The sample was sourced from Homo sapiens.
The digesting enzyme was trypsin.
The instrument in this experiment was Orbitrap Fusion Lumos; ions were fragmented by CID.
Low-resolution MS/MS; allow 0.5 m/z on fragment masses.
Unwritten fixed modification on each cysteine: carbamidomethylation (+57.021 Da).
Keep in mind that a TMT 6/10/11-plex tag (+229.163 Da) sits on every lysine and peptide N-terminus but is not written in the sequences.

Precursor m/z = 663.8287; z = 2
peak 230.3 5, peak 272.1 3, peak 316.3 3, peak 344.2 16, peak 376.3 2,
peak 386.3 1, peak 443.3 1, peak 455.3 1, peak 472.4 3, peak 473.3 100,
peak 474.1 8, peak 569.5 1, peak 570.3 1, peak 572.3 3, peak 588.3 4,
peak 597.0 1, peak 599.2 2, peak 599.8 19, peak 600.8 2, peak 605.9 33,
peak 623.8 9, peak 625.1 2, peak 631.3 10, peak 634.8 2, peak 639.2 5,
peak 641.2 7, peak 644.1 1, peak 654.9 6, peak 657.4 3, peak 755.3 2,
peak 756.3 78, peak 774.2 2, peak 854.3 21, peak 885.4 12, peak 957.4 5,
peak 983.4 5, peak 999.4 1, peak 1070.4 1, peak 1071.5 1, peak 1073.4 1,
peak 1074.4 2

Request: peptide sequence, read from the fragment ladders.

From precursor m/z 663.8287 and charge 2+, the neutral mass comes to 1325.643 Da.

Reading the y ions from the C-terminus, with water plus a proton (19.018) as the start:
y1 376.3: +357.3 = K(+229.16)
y2 473.3: +97.0 = P
y3 588.3: +115.0 = D
y(n) 983.4: +395.1 = unidentified residues
Gap between the last y ion and the whole peptide (MH+): 343.3 = N with the terminal +229.16

b ladder, read from the N-terminal end, beginning with a proton (1.007):
b1 344.2: +343.2 = N with the terminal +229.16
b3 572.3: +228.1 = perhaps D + L/I, or E + V, or M + P, or N + N (order unknown)
b(n) 854.3: +282.0 = unidentified residues
Beyond the last b ion, up to the whole peptide (MH+, less water): 454.3 = perhaps K(+229.16) + P (order unknown)

Joining the ladders at b 572.3 and y 588.3: 167.1 = unidentified residues

Partial sequence: N{228.1}{167.1}DPK.

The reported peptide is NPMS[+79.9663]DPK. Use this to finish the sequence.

- PM: calculated 228.093, observed 228.1
- S[+79.9663]: calculated 166.998, observed 167.1
The whole peptide comes to 1325.646 Da, against 1325.643 measured.

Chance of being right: 99%
Peak labels: 316.3 -> a1, 344.2 -> b1, 376.3 -> y1, 473.3 -> y2, 474.1 -> y2 isotope, 572.3 -> b3, 588.3 -> y3, 641.2 -> b4-H3PO4, 654.9 -> precursor-H2O++, 657.4 -> y4-H3PO4, 756.3 -> b5-H3PO4, 854.3 -> b5, 885.4 -> y6-H3PO4, 983.4 -> y6